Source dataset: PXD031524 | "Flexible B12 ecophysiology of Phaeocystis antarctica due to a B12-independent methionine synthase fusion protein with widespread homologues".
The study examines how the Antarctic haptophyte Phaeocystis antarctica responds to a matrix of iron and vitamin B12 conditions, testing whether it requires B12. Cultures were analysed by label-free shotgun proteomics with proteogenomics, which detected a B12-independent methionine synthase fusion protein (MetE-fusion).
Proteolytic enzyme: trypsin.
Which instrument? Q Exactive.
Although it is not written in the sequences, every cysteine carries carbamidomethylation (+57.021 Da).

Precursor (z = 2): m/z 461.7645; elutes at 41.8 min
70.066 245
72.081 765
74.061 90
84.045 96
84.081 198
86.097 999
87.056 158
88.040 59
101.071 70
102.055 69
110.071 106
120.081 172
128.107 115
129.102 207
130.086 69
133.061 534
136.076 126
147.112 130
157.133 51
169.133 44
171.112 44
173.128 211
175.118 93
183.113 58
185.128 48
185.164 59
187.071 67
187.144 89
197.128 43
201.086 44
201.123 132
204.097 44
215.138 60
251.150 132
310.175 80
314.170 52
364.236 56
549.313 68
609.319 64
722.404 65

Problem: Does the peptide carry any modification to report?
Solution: Nope.

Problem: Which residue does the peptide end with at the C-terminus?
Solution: The residue is lysine (K).

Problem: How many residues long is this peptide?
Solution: 8 amino acid residues.

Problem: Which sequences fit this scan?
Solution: VTLAEVYK, very high

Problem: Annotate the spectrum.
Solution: 72.08 Imm-V, 74.06 Imm-T, 84.05 Imm-E-H2O, 84.08 Imm-K-NH3, 86.10 Imm-L/I, 102.06 Imm-E, 129.10 y1-H2O, 130.09 y1-NH3, 136.08 Imm-Y, 147.11 y1, 157.13 internal LA-CO, 173.13 a2, 183.11 b2-H2O, 185.13 internal LA, 187.14 internal TL-CO, 197.13 internal TL-H2O, 201.09 internal AE, 201.12 b2, 215.14 internal TL, 310.18 y2, 314.17 internal LAE, 609.32 y5, 722.40 y6

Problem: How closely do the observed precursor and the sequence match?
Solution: We calculate m/z 461.7658, so the error is -2.9 ppm.